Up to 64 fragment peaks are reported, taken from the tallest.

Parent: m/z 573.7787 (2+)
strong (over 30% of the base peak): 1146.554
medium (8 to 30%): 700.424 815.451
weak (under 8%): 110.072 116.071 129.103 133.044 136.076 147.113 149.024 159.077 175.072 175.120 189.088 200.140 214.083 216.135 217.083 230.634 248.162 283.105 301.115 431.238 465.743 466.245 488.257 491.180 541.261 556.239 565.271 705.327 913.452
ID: SEDDLRQQR
Est. probability: 0.99
Runners-up: n/a
Chemical formula: C44H75N17O19 | Backbone bonds with an ion: 5 of 8 | Source protein: Desmoplakin (Dsp, E9Q557) | Order not shown by the fragments: S1-E2, L5-R6
Marked peaks:
- 175.12: y1
- 189.09: a2
- 217.08: b2
- 431.24: y3
- 465.74: y7++
- 565.27: precursor-NH3++
- 700.42: y5
- 815.45: y6
- 913.45: y7-NH3
- 1146.55: precursor

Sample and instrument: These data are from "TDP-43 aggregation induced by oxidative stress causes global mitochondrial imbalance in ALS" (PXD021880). The sample was taken from Mus musculus. The enzyme used for digestion was trypsin. Recorded on Q Exactive HF. Fragments with a clear isotope pattern were recalculated as singly charged ions.